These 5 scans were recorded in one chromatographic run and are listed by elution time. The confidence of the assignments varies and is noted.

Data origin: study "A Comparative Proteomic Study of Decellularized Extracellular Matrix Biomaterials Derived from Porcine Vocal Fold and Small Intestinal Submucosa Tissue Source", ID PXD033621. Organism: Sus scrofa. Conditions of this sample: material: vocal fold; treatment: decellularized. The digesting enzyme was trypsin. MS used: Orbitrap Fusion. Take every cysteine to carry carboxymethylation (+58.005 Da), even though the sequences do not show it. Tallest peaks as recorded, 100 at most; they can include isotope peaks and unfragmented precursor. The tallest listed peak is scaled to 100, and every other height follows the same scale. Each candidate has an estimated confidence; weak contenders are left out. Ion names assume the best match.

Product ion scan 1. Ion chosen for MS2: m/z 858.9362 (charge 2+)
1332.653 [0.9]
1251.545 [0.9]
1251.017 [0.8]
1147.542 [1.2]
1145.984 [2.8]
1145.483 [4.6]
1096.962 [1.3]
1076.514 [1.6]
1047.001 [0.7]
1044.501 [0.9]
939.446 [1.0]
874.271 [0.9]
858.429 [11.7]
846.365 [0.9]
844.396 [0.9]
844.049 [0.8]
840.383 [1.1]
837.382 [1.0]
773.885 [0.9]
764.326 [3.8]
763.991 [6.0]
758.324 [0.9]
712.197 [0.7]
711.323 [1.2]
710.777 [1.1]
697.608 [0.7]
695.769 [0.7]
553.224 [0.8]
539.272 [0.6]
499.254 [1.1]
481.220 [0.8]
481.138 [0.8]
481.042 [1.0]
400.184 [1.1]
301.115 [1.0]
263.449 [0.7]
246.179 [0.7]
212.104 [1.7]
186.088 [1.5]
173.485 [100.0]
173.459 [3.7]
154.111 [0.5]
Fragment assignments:
mz,ion
840.383,y7
939.446,y8 +V
1076.514,y9 +H
1147.542,y10 +A
1332.653,y12 +NA
773.885,y14^2 +TI
Assignment: GITINAAHVEYSTANR
Confidence: highly likely, 90%
Other possibilities: none found
Bond coverage: 6 of 15; Stretches of unproven order: G1-I2, T3-I4, N5-A6, E10-R16

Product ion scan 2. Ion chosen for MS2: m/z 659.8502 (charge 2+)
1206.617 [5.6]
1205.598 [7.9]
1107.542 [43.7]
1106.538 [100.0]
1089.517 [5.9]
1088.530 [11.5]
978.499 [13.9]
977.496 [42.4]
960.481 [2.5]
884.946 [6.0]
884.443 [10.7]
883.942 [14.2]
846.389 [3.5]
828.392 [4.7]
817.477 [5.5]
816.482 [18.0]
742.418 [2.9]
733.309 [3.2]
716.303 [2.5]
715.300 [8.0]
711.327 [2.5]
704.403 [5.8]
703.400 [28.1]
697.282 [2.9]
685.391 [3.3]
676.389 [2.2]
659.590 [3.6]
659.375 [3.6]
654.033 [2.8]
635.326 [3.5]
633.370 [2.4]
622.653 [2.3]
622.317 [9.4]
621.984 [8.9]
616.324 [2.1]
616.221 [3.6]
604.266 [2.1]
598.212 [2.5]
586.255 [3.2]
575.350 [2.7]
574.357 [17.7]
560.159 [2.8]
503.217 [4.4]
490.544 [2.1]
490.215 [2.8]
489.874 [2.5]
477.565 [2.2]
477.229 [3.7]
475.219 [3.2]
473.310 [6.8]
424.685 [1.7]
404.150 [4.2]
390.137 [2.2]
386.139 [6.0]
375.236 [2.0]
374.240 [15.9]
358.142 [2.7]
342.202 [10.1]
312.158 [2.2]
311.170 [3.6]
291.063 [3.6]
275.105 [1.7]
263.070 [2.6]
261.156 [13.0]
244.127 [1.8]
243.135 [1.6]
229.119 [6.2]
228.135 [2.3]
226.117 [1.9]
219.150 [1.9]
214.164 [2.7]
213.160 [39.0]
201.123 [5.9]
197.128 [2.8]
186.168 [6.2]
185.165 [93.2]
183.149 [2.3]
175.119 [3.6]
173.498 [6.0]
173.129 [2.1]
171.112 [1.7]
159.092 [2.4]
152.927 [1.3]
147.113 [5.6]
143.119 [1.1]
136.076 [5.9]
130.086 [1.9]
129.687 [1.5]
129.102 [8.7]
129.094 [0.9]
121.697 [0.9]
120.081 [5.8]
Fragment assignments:
mz,ion
147.113,y1 +K
261.156,y2 +N
374.240,y3 +L
473.310,y4 +V
574.357,y5 +T
703.400,y6 +E
816.482,y7 +L
977.496,y8 +C
1106.538,y9 +E
1205.598,y10 +V
213.160,b2 +LV
342.202,b3 +E
503.217,b4 +C
846.389,b7 +LET
129.102,y1-H2O
130.086,y1-NH3
244.127,y2-NH3
685.391,y6-H2O
960.481,y8-NH3
1088.530,y9-H2O
1089.517,y9-NH3
185.165,a2
475.219,a4
173.129,internal TV-CO
201.123,internal TV
228.135,internal LN
229.119,internal VE
243.135,internal LE
263.070,internal EC-CO
275.105,internal CL
291.063,internal EC
386.139,internal ECL-H2O
404.150,internal ECL
186.168,a2 isotope
214.164,b2 isotope
704.403,y6 isotope
978.499,y8 isotope
1107.542,y9 isotope
Assignment: LVECLETVLNK
Confidence: almost certain, 99%
Other possibilities: none found
Bond coverage: 10 of 10; Stretches of unproven order: none

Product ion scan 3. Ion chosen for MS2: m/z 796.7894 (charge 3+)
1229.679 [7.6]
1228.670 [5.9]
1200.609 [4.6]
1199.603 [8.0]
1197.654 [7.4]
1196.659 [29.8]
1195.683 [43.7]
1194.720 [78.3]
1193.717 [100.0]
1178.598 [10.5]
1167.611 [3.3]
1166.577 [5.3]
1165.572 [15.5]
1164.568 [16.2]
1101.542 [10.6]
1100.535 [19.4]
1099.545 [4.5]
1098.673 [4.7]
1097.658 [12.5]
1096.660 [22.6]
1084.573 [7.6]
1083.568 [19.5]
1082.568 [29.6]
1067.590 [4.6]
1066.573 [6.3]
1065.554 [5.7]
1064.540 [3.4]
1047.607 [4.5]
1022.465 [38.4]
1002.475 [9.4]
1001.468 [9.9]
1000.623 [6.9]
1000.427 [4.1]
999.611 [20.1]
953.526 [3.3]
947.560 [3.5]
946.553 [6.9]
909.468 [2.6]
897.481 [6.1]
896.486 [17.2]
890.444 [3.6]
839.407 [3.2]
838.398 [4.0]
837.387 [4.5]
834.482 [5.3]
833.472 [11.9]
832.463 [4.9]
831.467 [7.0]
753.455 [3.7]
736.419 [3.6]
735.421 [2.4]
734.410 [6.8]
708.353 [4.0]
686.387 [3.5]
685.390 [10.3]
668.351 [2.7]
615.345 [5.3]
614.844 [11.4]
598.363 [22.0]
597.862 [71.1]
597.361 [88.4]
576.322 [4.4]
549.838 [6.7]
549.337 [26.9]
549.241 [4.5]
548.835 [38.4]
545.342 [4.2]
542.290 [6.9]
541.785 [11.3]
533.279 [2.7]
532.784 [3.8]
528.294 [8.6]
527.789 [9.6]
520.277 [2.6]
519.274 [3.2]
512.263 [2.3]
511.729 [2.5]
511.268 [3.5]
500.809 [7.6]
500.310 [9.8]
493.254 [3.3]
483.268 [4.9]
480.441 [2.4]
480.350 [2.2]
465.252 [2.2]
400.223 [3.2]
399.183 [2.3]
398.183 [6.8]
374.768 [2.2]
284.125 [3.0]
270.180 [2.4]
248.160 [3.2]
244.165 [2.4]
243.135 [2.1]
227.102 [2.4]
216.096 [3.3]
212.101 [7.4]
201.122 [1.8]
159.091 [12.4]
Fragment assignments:
mz,ion
248.160,y2 +TK
999.611,y9
500.310,y9^2
1096.660,y10 +P
548.835,y10^2
1193.717,y11 +P
597.361,y11^2
685.390,b6
896.486,b8 +PN
1082.568,b9 +W
541.785,b9^2
532.784,b9-H2O^2
201.122,internal IS
212.101,internal PN
216.096,internal SQ
227.102,internal PE
243.135,internal EI
398.183,internal PNW
511.268,internal PNWI
520.277,internal PPPEV
159.091,imm. W
399.183,internal PNW isotope
500.809,y9^2 isotope
542.290,b9^2 isotope
549.337,y10^2 isotope
549.838,y10^2 2nd isotope
597.862,y11^2 isotope
598.363,y11^2 2nd isotope
686.387,b6 isotope
897.481,b8 isotope
1000.623,y9 isotope
1083.568,b9 isotope
1084.573,b9 2nd isotope
1097.658,y10 isotope
1194.720,y11 isotope
Assignment: VKEISQPNWIPPPEVTLVLTK
Confidence: highly likely, 90%
Other possibilities: none found
Bond coverage: 7 of 20; Stretches of unproven order: V1-Q6, P7-N8, P13-L19, T20-K21

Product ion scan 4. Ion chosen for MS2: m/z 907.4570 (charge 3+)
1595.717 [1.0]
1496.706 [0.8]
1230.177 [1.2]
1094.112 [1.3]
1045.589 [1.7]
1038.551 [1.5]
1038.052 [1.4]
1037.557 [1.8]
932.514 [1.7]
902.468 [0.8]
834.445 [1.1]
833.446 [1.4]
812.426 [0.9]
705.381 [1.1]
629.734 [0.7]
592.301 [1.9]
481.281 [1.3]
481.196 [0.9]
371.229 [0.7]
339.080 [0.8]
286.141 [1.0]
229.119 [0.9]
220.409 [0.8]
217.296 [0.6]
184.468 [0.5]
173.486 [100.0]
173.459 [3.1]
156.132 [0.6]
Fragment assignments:
mz,ion
592.301,y6
705.381,y7 +I
833.446,y8 +Q
932.514,y9 +V
1045.589,y10 +L
812.426,y23^3
286.141,b3 +GID
834.445,y8 isotope
Assignment: GIDIYSVGIGDVDDQQLVQITGTADK
Confidence: about even, 60%
Other possibilities: none found

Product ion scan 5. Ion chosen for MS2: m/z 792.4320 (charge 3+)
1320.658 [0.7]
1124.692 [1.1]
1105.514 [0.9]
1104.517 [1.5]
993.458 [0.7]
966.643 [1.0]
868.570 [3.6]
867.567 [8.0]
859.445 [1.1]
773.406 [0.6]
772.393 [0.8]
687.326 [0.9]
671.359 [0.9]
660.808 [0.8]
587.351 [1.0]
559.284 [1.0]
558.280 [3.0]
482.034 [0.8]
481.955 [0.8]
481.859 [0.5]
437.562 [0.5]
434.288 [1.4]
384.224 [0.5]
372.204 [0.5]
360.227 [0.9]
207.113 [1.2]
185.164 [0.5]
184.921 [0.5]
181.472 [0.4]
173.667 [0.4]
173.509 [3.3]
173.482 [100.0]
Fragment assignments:
mz,ion
867.567,y8
434.288,y8^2
966.643,y9 +V
1124.692,y11 +SA
360.227,b3 +VIF
587.351,b5 +VQ
1104.517,b11
185.164,a2
868.570,y8 isotope
1105.514,b11 isotope
Assignment: VIFVQGGGCGQFSAVPLNLIGLK
Confidence: about even, 60%
Other possibilities: none found